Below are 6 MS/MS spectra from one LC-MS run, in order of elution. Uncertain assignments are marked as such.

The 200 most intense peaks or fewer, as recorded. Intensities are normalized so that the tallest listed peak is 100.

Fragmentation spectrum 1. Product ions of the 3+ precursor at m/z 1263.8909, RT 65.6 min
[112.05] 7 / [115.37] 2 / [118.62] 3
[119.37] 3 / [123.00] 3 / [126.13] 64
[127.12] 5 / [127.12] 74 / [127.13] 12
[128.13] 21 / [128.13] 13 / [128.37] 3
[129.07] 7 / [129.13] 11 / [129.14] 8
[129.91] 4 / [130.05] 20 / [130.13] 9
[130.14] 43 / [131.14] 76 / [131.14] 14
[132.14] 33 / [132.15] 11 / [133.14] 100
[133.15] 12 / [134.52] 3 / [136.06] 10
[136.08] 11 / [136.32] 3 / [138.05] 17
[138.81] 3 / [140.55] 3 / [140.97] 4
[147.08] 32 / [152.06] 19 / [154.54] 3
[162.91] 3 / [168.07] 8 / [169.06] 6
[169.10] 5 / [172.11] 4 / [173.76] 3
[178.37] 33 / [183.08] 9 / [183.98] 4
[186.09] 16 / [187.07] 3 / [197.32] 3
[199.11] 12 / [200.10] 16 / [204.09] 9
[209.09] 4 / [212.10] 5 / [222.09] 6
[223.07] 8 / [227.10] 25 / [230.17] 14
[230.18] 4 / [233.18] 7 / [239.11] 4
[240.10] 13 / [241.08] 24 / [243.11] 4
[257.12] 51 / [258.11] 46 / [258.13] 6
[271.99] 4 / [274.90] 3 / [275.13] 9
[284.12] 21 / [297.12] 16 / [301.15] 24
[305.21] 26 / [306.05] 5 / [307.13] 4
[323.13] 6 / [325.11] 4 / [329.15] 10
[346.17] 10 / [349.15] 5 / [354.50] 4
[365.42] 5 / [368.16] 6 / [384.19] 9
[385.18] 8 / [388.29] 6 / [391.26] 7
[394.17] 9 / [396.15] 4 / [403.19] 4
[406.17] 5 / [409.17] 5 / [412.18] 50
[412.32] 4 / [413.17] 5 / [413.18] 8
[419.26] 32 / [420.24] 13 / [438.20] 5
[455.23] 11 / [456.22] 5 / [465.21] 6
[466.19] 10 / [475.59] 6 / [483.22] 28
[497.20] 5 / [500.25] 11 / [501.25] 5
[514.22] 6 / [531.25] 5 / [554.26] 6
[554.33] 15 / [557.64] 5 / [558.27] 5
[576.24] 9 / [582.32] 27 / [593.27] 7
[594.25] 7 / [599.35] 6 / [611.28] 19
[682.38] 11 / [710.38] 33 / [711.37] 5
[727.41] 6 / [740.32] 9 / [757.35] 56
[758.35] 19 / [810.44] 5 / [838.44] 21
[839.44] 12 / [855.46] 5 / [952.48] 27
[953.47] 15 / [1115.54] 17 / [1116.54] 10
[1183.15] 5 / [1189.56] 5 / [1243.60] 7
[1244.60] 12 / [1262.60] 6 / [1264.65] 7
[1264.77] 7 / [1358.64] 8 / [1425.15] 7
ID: (+304.21)-NYQQNYQNS(+79.97)ESGEK(+304.21)NEGSESAPEGQAQQ (40%); or (+304.21)-NYQQNYQNSESGEK(+304.21)NEGS(+79.97)ESAPEGQAQQ (20%); or (+304.21)-NYQQNYQNSES(+79.97)GEK(+304.21)NEGSESAPEGQAQQ (15%); or (+304.21)-NYQQNYQNSESGEK(+304.21)NEGSES(+79.97)APEGQAQQ (15%)
Positional isomers that this scan does not fully resolve.
Protein: Y-box-binding protein 1 (Ybx1, P62960)
Explained peaks (top candidate):
m/z 133.14: reporter ion
m/z 131.14: reporter ion
m/z 127.12: reporter ion
m/z 126.13: reporter ion
m/z 757.35: y7
m/z 257.12: y2-H2O
m/z 412.18: int(PEGQ)
m/z 258.11: y2-NH3
m/z 130.14: reporter ion
m/z 710.38: b3
m/z 132.14: reporter ion
m/z 419.26: b1
m/z 147.08: y1
m/z 483.22: int(PEGQA)
m/z 952.48: b5
m/z 582.32: b2
m/z 305.21: whole tag
m/z 838.44: b4
m/z 128.13: reporter ion
m/z 284.12: int(PEG)
m/z 611.28: int(PEGQAQ)
m/z 758.35: y7 isotope
m/z 1115.54: b6
m/z 554.33: a2
m/z 131.14: reporter ion
m/z 128.13: reporter ion
m/z 127.13: reporter ion
m/z 133.15: reporter ion
m/z 839.44: b4 isotope
m/z 132.15: reporter ion
m/z 136.08: imm Y
m/z 682.38: a3
m/z 129.13: reporter ion
m/z 346.17: y3
m/z 1116.54: b6 isotope
m/z 329.15: y3-NH3
m/z 740.32: y7-NH3
m/z 275.13: y2
m/z 130.13: reporter ion
m/z 129.14: reporter ion
m/z 413.18: int(PEGQ) isotope
m/z 385.18: int(GQAQ)
m/z 391.26: a1
m/z 129.07: y1-H2O
m/z 1243.60: b7
m/z 258.13: y2-H2O isotope
m/z 514.22: y5-NH3
m/z 456.22: y4-H2O
m/z 127.12: reporter ion
m/z 406.17: int(QNY)
m/z 810.44: a4
m/z 531.25: y5

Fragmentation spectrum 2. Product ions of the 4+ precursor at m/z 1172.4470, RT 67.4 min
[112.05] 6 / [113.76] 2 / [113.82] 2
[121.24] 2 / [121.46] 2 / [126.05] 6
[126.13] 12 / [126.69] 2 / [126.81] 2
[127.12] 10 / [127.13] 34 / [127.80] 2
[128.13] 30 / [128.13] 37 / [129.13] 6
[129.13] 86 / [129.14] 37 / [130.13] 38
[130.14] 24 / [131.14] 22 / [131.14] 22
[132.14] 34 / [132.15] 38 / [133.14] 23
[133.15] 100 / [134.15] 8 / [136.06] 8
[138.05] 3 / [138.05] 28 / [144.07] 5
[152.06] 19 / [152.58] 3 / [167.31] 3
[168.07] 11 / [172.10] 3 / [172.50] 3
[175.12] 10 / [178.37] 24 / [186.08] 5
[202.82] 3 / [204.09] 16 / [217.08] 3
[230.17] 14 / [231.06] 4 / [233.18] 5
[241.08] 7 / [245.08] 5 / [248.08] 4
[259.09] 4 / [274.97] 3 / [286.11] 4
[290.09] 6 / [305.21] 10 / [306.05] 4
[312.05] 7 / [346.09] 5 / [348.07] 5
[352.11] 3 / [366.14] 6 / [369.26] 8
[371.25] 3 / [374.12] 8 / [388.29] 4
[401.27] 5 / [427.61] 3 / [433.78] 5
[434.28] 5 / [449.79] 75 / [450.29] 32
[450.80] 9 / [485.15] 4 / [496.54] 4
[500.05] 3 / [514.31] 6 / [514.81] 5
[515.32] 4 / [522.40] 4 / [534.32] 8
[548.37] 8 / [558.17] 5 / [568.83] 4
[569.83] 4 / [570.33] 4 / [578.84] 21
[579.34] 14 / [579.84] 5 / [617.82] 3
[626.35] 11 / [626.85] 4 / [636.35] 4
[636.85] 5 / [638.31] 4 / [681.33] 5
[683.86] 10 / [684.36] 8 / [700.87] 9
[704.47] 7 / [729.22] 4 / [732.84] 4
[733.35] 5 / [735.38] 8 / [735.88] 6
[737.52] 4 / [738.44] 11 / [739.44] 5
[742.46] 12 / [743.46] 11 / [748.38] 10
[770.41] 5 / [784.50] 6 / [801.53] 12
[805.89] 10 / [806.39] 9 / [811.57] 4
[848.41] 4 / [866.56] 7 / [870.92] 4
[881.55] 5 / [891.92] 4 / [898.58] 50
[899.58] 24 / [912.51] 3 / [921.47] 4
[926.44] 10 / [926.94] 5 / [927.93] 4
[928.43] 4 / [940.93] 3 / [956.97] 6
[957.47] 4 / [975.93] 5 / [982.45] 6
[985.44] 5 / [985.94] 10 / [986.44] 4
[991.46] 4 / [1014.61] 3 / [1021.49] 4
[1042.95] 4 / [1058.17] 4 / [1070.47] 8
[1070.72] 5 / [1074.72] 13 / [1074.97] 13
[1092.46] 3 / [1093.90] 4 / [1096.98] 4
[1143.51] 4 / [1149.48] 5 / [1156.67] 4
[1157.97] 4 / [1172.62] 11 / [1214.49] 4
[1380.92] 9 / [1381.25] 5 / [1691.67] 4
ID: (+304.21)-K(+304.21)ESGGS(+79.97)DDEDEDDDDDES(+79.97)S(+79.97)EDS(+79.97)EDEEPPPK(+304.21)R (85%); or (+304.21)-K(+304.21)ES(+79.97)GGSDDEDEDDDDDES(+79.97)S(+79.97)EDS(+79.97)EDEEPPPK(+304.21)R (15%)
Positional isomers that this scan does not fully resolve.
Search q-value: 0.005
Protein: Heterochromatin protein 1-binding protein 3 (Hp1bp3, Q3TEA8)
Explained peaks (top candidate):
m/z 133.15: reporter ion
m/z 129.13: reporter ion
m/z 449.79: y5++
m/z 898.58: y5
m/z 132.15: reporter ion
m/z 130.13: reporter ion
m/z 128.13: reporter ion
m/z 129.14: reporter ion
m/z 127.13: reporter ion
m/z 132.14: reporter ion
m/z 450.29: y5++ isotope
m/z 128.13: reporter ion
m/z 899.58: y5 isotope
m/z 130.14: reporter ion
m/z 133.14: reporter ion
m/z 131.14: reporter ion
m/z 131.14: reporter ion
m/z 578.84: y7++
m/z 579.34: y7++ isotope
m/z 126.13: reporter ion
m/z 801.53: y4
m/z 626.35: b7-H3PO4++
m/z 985.94: b13-H3PO4++ isotope
m/z 127.12: reporter ion
m/z 305.21: whole tag
m/z 805.89: b10-H3PO4++
m/z 748.38: b9-H3PO4++
m/z 683.86: b8-H3PO4++
m/z 175.12: y1
m/z 806.39: b10-H3PO4++ isotope
m/z 700.87: y9++
m/z 450.80: y5++ 2nd isotope
m/z 369.26: b1++
m/z 684.36: b8-H3PO4++ isotope
m/z 374.12: int(EDE)
m/z 735.38: y10-H3PO4++
m/z 534.32: b5++
m/z 134.15: reporter ion
m/z 241.08: int(EE-H2O)
m/z 704.47: y3
m/z 866.56: b2
m/z 784.50: y4-NH3
m/z 514.31: y6++
m/z 735.88: y10-H3PO4++ isotope
m/z 129.13: reporter ion
m/z 401.27: y4++
m/z 579.84: y7++ 2nd isotope
m/z 245.08: int(DE)
m/z 985.44: b13-H3PO4++
m/z 514.81: y6++ isotope
m/z 433.78: b2++
m/z 636.85: y8++ isotope
m/z 346.09: int(DDD)
m/z 733.35: b8++ isotope
m/z 881.55: y5-NH3
m/z 434.28: b2++ isotope
m/z 259.09: int(EE)
m/z 1042.95: b14-H3PO4++
m/z 1157.97: b16-H3PO4++
m/z 928.43: b12-H3PO4++ isotope
m/z 986.44: b13-H3PO4++ 2nd isotope
m/z 1156.67: y7
m/z 732.84: b8++
m/z 568.83: b6-H3PO4++
m/z 515.32: y6++ 2nd isotope
m/z 626.85: b7-H3PO4++ isotope
m/z 927.93: b12-H3PO4++
m/z 737.52: b1
m/z 636.35: y8++
m/z 231.06: int(DD)
m/z 217.08: int(ES)
m/z 617.82: b6++

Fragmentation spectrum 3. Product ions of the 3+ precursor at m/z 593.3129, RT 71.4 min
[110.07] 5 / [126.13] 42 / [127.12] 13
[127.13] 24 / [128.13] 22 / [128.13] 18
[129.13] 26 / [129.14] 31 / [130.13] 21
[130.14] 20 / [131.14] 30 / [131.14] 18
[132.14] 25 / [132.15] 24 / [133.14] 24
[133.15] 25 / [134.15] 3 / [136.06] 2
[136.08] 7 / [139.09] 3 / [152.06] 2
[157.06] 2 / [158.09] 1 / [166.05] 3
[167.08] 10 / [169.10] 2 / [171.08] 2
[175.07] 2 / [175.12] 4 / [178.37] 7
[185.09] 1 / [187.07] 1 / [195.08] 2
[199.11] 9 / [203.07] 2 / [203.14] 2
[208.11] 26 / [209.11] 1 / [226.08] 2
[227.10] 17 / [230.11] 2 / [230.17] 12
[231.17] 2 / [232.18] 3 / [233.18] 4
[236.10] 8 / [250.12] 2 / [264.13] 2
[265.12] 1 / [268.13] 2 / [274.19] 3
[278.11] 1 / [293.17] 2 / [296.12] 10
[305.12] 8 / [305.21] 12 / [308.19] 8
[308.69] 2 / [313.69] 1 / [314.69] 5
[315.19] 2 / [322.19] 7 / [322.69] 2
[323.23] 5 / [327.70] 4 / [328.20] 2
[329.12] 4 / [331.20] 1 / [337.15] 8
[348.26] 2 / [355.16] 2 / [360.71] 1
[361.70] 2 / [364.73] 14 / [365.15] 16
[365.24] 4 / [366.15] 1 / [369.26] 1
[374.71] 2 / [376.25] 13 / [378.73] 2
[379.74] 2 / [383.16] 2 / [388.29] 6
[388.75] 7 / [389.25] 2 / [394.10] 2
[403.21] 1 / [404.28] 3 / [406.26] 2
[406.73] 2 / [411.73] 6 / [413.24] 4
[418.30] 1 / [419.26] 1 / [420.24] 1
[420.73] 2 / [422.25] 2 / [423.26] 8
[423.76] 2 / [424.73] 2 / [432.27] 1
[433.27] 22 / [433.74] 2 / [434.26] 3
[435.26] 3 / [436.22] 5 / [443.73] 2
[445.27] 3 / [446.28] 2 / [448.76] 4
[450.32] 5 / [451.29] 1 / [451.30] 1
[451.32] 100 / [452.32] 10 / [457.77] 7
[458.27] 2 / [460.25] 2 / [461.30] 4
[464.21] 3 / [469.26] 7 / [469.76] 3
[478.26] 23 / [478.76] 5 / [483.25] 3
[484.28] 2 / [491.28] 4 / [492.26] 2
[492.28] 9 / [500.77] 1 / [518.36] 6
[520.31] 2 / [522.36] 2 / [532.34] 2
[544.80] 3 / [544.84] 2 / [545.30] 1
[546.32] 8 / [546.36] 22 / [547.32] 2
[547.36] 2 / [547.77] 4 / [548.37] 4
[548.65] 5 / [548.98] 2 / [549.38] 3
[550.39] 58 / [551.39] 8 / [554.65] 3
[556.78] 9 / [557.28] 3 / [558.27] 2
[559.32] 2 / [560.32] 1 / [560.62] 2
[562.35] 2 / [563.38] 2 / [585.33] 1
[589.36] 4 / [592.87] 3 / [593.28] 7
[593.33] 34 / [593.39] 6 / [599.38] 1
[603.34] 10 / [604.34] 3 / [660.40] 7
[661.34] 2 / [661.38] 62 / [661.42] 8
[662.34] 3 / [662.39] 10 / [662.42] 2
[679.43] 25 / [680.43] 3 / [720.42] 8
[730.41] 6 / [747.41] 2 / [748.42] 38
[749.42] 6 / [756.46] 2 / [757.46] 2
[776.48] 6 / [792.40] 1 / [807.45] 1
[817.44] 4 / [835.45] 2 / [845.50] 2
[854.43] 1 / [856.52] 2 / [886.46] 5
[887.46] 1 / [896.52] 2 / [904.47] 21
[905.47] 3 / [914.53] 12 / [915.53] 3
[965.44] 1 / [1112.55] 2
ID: (+304.21)-AGIDSSS(+79.97)PEVK(+304.21) (99%)
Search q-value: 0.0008
Protein: Poly(rC)-binding protein 1 (Pcbp1, P60335)
Explained peaks:
m/z 451.32: y1
m/z 661.38: b4
m/z 550.39: y2
m/z 126.13: reporter ion
m/z 748.42: b5
m/z 129.14: reporter ion
m/z 131.14: reporter ion
m/z 129.13: reporter ion
m/z 132.14: reporter ion
m/z 133.15: reporter ion
m/z 679.43: y3
m/z 132.15: reporter ion
m/z 133.14: reporter ion
m/z 127.13: reporter ion
m/z 433.27: b2
m/z 128.13: reporter ion
m/z 546.36: b3
m/z 130.13: reporter ion
m/z 904.47: b7-H3PO4
m/z 130.14: reporter ion
m/z 131.14: reporter ion
m/z 128.13: reporter ion
m/z 227.10: int(PE)
m/z 127.12: reporter ion
m/z 376.25: b1
m/z 305.21: whole tag
m/z 452.32: y1 isotope
m/z 662.39: b4 isotope
m/z 199.11: int(PE-CO)
m/z 720.42: a5
m/z 661.42: y3-H2O
m/z 423.26: y5-H3PO4++
m/z 551.39: y2 isotope
m/z 388.75: y4++
m/z 749.42: b5 isotope
m/z 518.36: a3
m/z 730.41: b5-H2O
m/z 776.48: y4
m/z 817.44: b6-H2O
m/z 134.15: reporter ion
m/z 905.47: b7-H3PO4 isotope
m/z 680.43: y3 isotope
m/z 547.36: b3 isotope
m/z 845.50: y5-H3PO4
m/z 662.42: y3-H2O isotope
m/z 835.45: b6
m/z 389.25: y4++ isotope
m/z 348.26: a1
m/z 423.76: y5-H3PO4++ isotope
m/z 394.10: int(S(+79.97)PE)
m/z 203.07: int(DS)
m/z 175.07: int(SS)
m/z 157.06: int(SS-H2O)
m/z 807.45: a6

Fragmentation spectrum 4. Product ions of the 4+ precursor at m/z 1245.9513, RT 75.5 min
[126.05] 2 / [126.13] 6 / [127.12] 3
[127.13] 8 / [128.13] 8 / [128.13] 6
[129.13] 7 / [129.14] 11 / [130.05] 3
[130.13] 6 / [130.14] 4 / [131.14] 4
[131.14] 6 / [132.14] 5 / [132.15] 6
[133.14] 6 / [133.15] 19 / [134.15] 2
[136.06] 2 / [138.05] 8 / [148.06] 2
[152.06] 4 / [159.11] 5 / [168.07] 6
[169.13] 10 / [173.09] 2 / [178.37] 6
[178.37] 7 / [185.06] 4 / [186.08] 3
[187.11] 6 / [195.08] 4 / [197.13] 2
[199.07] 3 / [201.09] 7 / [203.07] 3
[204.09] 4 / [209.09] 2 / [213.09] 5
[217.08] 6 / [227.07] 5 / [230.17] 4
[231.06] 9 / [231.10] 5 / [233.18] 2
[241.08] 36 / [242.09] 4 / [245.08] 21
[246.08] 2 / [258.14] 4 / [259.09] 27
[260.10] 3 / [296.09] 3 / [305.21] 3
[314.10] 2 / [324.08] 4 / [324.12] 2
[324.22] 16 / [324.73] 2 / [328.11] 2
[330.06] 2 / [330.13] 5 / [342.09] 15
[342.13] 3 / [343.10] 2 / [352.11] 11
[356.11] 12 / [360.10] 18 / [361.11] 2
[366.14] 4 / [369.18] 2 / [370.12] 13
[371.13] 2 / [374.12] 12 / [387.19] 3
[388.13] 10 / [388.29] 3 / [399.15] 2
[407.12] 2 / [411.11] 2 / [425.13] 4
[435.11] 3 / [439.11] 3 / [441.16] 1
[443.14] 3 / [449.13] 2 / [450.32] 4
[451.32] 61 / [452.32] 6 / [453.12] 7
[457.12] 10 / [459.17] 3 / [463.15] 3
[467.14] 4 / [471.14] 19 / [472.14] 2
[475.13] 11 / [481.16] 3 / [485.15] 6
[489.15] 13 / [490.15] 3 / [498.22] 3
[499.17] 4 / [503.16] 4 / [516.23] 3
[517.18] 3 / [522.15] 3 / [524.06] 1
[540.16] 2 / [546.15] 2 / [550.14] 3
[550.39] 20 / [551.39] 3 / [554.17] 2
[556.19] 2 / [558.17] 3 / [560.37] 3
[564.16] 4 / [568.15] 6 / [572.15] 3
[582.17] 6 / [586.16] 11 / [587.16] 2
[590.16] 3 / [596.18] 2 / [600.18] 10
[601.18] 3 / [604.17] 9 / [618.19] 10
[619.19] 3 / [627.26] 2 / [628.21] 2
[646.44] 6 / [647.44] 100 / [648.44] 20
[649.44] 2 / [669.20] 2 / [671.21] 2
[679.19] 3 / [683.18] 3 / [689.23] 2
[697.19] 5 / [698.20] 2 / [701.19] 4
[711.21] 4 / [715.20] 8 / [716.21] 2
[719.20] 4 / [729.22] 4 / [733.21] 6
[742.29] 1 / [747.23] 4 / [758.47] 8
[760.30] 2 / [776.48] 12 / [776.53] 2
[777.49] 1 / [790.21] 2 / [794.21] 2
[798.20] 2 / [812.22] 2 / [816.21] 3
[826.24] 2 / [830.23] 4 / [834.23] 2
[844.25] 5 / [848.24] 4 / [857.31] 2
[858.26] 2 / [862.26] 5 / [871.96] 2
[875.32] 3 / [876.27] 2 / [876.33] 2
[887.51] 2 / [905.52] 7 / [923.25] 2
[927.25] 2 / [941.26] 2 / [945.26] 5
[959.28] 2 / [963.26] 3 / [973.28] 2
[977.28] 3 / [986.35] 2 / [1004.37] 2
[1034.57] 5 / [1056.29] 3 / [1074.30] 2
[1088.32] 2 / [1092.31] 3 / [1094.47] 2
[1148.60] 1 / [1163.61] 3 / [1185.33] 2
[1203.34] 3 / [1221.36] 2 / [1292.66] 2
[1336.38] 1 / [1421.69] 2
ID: SVAEEEDDEEEDEDDEDEDDEEEDDEDDDEEEEEEEPVK(+304.21) (90%)
Protein: Nucleolin (Ncl, P09405)
Explained peaks:
m/z 647.44: y3
m/z 451.32: y1
m/z 648.44: y3 isotope
m/z 550.39: y2
m/z 133.15: reporter ion
m/z 360.10: int(EDD)
m/z 324.22: y3++
m/z 342.09: int(EDD-H2O)
m/z 489.15: int(EEDD)
m/z 370.12: int(EEE-H2O)
m/z 356.11: int(EED-H2O)
m/z 374.12: int(EED)
m/z 776.48: y4
m/z 475.13: int(DEDD)
m/z 129.14: reporter ion
m/z 388.13: int(EEE)
m/z 127.13: reporter ion
m/z 758.47: y4-H2O
m/z 128.13: reporter ion
m/z 129.13: reporter ion
m/z 905.52: y5
m/z 132.15: reporter ion
m/z 452.32: y1 isotope
m/z 131.14: reporter ion
m/z 133.14: reporter ion
m/z 126.13: reporter ion
m/z 187.11: b2
m/z 128.13: reporter ion
m/z 130.13: reporter ion
m/z 159.11: a2
m/z 1034.57: y6
m/z 132.14: reporter ion
m/z 330.13: int(AEE)
m/z 131.14: reporter ion
m/z 130.14: reporter ion
m/z 503.16: int(EEED)
m/z 258.14: b3
m/z 305.21: whole tag
m/z 1163.61: y7
m/z 498.22: b5-H2O
m/z 459.17: int(AEEE)
m/z 517.18: int(EEEE)
m/z 516.23: b5
m/z 387.19: b4
m/z 490.15: int(EEDD) isotope
m/z 551.39: y2 isotope
m/z 875.32: b8
m/z 127.12: reporter ion
m/z 361.11: int(EDD) isotope
m/z 1004.37: b9
m/z 371.13: int(EEE-H2O) isotope
m/z 369.18: b4-H2O
m/z 857.31: b8-H2O
m/z 887.51: y5-H2O
m/z 1292.66: y8
m/z 1421.69: y9
m/z 343.10: int(EDD-H2O) isotope
m/z 324.73: y3++ isotope
m/z 986.35: b9-H2O
m/z 876.33: b8 isotope
m/z 627.26: b6-H2O
m/z 134.15: reporter ion
m/z 649.44: y3 2nd isotope
m/z 760.30: b7
m/z 742.29: b7-H2O
m/z 777.49: y4 isotope

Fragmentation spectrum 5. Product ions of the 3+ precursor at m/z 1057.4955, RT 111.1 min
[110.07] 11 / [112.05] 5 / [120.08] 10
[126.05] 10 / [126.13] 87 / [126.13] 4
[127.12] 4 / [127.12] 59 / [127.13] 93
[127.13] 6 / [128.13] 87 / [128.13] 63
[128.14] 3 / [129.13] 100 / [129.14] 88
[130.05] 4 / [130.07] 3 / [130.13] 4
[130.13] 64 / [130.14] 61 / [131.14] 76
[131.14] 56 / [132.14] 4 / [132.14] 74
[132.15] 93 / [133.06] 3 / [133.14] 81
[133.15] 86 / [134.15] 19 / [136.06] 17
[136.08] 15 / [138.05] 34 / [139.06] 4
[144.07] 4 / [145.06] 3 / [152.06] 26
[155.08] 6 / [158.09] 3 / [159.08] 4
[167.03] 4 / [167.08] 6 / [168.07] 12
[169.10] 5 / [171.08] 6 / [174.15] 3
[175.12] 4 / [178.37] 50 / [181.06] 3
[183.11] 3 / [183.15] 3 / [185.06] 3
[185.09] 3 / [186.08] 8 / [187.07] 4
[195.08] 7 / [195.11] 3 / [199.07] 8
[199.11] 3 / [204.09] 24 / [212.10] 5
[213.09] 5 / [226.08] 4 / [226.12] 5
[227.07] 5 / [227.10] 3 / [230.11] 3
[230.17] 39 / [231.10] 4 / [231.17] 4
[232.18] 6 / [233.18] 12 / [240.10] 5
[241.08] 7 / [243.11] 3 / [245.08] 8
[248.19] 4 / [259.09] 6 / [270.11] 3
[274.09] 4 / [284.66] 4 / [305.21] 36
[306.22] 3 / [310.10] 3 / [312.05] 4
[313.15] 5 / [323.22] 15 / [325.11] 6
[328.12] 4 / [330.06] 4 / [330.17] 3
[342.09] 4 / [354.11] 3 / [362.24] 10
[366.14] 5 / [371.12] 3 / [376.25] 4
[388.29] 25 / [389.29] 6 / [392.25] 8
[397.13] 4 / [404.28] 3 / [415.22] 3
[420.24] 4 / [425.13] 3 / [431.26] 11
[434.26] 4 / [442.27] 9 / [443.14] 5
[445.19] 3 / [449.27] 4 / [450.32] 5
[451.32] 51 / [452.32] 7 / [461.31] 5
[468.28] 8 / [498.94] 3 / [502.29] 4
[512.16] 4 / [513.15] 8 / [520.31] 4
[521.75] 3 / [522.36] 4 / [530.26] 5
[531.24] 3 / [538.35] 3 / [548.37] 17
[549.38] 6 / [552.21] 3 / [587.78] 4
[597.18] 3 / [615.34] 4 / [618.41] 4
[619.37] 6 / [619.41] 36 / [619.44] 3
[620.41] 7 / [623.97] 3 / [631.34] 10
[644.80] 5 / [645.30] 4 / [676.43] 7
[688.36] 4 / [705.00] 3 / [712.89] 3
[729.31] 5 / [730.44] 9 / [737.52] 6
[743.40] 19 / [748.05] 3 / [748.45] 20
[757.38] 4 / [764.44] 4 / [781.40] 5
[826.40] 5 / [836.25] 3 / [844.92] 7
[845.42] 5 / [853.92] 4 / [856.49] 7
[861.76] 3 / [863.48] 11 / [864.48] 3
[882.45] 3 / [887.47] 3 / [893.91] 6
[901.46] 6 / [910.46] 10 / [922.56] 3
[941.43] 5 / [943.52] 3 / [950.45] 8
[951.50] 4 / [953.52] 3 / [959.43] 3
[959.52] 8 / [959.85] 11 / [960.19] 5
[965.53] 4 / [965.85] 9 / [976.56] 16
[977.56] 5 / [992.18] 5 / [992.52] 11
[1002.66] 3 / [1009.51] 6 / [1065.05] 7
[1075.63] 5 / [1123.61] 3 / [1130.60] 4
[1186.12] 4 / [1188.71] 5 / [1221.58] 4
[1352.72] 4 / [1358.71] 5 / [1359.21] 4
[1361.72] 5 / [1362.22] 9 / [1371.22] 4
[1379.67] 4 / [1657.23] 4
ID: (+304.21)-GS(+79.97)AEGS(+79.97)S(+79.97)DEEGK(+304.21)LVIDEPAK(+304.21) (95%)
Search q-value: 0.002
Protein: Hepatoma-derived growth factor (Hdgf, P51859)
Explained peaks:
m/z 129.13: reporter ion
m/z 127.13: reporter ion
m/z 132.15: reporter ion
m/z 129.14: reporter ion
m/z 126.13: reporter ion
m/z 128.13: reporter ion
m/z 133.15: reporter ion
m/z 133.14: reporter ion
m/z 131.14: reporter ion
m/z 132.14: reporter ion
m/z 130.13: reporter ion
m/z 128.13: reporter ion
m/z 130.14: reporter ion
m/z 127.12: reporter ion
m/z 131.14: reporter ion
m/z 451.32: y1
m/z 305.21: whole tag
m/z 619.41: y3
m/z 748.45: y4
m/z 134.15: reporter ion
m/z 976.56: y6
m/z 431.26: b2-H3PO4
m/z 863.48: y5
m/z 631.34: b4-H3PO4
m/z 362.24: b1
m/z 730.44: y4-H2O
m/z 452.32: y1 isotope
m/z 620.41: y3 isotope
m/z 619.37: int(EGK(+304.21))
m/z 127.13: reporter ion
m/z 729.31: b4
m/z 1188.71: y8
m/z 977.56: y6 isotope
m/z 1075.63: y7
m/z 127.12: reporter ion
m/z 688.36: b5-H3PO4
m/z 132.14: reporter ion
m/z 522.36: y2
m/z 126.13: reporter ion
m/z 502.29: b3-H3PO4
m/z 130.13: reporter ion
m/z 1221.58: y16++
m/z 306.22: whole tag isotope
m/z 864.48: y5 isotope
m/z 128.14: reporter ion

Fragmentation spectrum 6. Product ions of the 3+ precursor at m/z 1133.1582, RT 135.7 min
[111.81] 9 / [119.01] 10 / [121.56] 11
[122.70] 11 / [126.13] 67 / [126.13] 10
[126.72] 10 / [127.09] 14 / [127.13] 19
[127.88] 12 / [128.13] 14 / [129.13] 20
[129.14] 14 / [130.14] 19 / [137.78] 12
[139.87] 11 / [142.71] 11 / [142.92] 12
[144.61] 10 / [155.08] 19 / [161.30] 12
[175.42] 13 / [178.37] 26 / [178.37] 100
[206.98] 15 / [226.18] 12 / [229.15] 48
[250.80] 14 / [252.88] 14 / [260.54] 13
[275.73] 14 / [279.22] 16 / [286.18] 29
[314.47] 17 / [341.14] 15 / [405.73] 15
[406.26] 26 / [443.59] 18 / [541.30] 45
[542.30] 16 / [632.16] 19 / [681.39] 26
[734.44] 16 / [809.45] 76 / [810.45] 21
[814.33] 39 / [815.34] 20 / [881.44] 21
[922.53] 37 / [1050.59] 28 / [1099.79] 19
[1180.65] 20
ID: (+304.21)-TFQQIQEEEDDDYPGSYS(+79.97)PQDPSAGPL (70%); or (+304.21)-TFQQIQEEEDDDYPGS(+79.97)YSPQDPSAGPL (15%)
Positional isomers that this scan does not fully resolve.
Protein: Regulation of nuclear pre-mRNA domain-containing protein 1B (Rprd1b, Q9CSU0)
Explained peaks (top candidate):
m/z 809.45: b4
m/z 126.13: reporter ion
m/z 229.15: y2
m/z 541.30: y6
m/z 922.53: b5
m/z 286.18: y3
m/z 1050.59: b6
m/z 681.39: b3
m/z 406.26: b1
m/z 810.45: b4 isotope
m/z 881.44: y9
m/z 129.13: reporter ion
m/z 130.14: reporter ion
m/z 127.13: reporter ion
m/z 542.30: y6 isotope
m/z 341.14: int(PQD)
m/z 129.14: reporter ion
m/z 128.13: reporter ion
m/z 126.13: reporter ion

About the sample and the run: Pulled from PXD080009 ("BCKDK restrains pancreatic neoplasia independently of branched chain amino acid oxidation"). Sample origin: Mus musculus. Mouse pancreas tissue from a KRAS G12D PanIN model was analysed to study the role of BCKDK and BCKDH complex loss in pancreatic neoplasia. Phosphopeptides were enriched and quantified with TMT 16-plex labelling. The sample: material: pancreas tissue; extract: phosphopeptide enrichment (Fe-NTA). Digestion: trypsin. MS instrument: Orbitrap Fusion Lumos | fragmentation: HCD.